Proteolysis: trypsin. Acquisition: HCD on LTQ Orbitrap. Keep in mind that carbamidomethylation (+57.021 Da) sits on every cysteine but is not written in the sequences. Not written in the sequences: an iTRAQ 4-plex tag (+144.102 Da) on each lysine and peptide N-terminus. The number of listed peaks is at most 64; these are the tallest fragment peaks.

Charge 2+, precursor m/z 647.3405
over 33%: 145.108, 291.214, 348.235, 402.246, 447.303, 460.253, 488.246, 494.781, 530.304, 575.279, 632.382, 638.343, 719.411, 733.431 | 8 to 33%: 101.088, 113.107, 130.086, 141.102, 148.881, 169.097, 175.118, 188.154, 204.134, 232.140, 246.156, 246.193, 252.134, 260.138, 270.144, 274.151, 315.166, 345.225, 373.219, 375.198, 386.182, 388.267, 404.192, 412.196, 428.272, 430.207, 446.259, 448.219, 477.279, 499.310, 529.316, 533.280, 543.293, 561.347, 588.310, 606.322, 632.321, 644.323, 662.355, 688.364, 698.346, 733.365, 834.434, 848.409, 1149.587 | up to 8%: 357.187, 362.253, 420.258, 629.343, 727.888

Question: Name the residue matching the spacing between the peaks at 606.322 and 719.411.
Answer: Taking the difference yields 113.089, in agreement with leucine or isoleucine (L/I), residue mass 113.084.

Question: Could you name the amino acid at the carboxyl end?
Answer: The residue is lysine (K).

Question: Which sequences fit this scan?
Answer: DISDIEGEK (0.99)

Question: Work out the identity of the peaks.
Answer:
- 291.214: y1
- 420.258: y2
- 477.279: y3
- 606.322: y4
- 719.411: y5
- 834.434: y6
- 260.138: b1
- 373.219: b2
- 460.253: b3
- 575.279: b4
- 688.364: b5
- 402.246: y2-H2O
- 588.310: y4-H2O
- 232.140: a1
- 345.225: a2
- 638.343: p-H2O++
- 145.108: cleaved tag

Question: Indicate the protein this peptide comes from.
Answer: Hexokinase-2 (HK2, P52789), residues 338 to 346.

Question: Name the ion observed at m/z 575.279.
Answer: The peak at m/z 575.279 is assigned to b4, which represents the first 4 residues (DISD), charge 1+.

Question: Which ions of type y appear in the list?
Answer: y1, y2, y3, y4, y5 and y6.